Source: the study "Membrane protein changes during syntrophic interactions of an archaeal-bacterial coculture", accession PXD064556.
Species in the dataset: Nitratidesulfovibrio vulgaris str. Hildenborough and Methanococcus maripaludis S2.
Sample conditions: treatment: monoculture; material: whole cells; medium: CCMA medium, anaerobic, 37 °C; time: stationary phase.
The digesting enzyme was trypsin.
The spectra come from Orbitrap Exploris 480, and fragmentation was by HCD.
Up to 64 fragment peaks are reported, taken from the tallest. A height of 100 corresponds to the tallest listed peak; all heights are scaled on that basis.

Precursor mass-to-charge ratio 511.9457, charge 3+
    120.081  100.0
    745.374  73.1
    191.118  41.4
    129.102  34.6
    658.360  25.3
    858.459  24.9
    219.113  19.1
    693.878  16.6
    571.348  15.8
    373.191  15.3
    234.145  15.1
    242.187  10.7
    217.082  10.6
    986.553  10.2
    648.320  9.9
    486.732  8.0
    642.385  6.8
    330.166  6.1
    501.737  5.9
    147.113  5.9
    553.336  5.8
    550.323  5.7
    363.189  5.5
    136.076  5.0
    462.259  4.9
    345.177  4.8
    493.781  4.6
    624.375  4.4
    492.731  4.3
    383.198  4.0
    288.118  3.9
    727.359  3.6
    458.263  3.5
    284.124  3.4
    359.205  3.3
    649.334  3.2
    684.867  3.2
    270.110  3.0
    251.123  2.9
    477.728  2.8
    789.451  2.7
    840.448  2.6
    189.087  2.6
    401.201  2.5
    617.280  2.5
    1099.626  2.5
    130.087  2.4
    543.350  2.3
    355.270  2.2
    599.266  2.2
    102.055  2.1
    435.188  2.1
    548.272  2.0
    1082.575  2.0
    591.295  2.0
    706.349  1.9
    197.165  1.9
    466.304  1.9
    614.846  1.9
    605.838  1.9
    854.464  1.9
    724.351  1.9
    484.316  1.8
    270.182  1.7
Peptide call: FASELKLPGEVESK - firm, 99%
Modified residues: none
Formula: C69H112N16O23
Mass error: +4.3 ppm
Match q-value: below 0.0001
Taxon: Methanococcus maripaludis
Observed mass: 1532.815 Da
Order not fixed by the main ion series: none
Ions assigned: 102.055 = immonium E, 120.081 = immonium F, 129.102 = y1-H2O, 130.087 = y1-NH3, 147.113 = y1, 189.087 = internal SE-CO, 191.118 = a2, 217.082 = internal SE, 219.113 = b2, 234.145 = y2, 242.187 = internal LK, 270.110 = internal ASE-H2O, 284.124 = internal PGE, 288.118 = internal ASE, 330.166 = internal SEL, 345.177 = y3-H2O, 355.270 = internal LKL, 363.189 = y3, 373.191 = y7++, 401.201 = internal ASEL, 435.188 = b4, 458.263 = internal SELK, 462.259 = y4, 484.316 = internal ELKL, 493.781 = y9++, 548.272 = b5, 550.323 = y10++, 591.295 = y5, 599.266 = internal PGEVES, 605.838 = y11-H2O++, 614.846 = y11++, 648.320 = y6, 658.360 = y12++, 684.867 = y13-H2O++, 693.878 = y13++, 727.359 = y7-H2O, 745.374 = y7, 789.451 = b7, 840.448 = y8-H2O, 858.459 = y8, 986.553 = y9